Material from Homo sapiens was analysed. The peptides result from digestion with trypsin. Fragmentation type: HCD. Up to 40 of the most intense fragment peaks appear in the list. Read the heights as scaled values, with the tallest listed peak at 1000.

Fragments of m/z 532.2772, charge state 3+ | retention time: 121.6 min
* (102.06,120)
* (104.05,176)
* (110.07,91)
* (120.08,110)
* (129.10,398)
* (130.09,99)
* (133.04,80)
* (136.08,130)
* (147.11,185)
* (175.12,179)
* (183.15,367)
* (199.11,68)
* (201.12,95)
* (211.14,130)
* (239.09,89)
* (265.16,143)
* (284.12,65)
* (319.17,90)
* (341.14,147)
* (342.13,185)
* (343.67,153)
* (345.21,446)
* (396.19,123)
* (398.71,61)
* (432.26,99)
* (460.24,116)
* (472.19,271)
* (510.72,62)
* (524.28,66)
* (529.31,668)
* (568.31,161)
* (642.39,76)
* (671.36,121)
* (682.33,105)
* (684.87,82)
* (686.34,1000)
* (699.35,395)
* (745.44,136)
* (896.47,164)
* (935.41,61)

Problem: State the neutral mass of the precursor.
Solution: The neutral mass is 1593.810 Da, from (m/z − 1.00728) × 3.

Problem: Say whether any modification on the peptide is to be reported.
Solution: No modification to report.

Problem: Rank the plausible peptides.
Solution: KVPGEGMPLPEDPTK [very high, 99%]

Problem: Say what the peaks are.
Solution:
  102.06 imm(E)
  104.05 imm(M)
  129.10 y1-H2O
  130.09 y1-NH3
  147.11 y1
  199.11 int. PT
  211.14 b2-NH3
  284.12 int. PGE
  341.14 int. PGEG
  342.13 int. PED
  343.67 y6(2+)
  345.21 y3
  398.71 b8(2+)
  460.24 y4
  472.19 int. PGEGM
  568.31 b6
  671.36 a7
  682.33 b7-NH3
  686.34 y6
  699.35 b7
  896.47 y8

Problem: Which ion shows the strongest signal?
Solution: The signal at m/z 686.34 corresponds to y6, namely the last 6 residues (PEDPTK), charge 1+.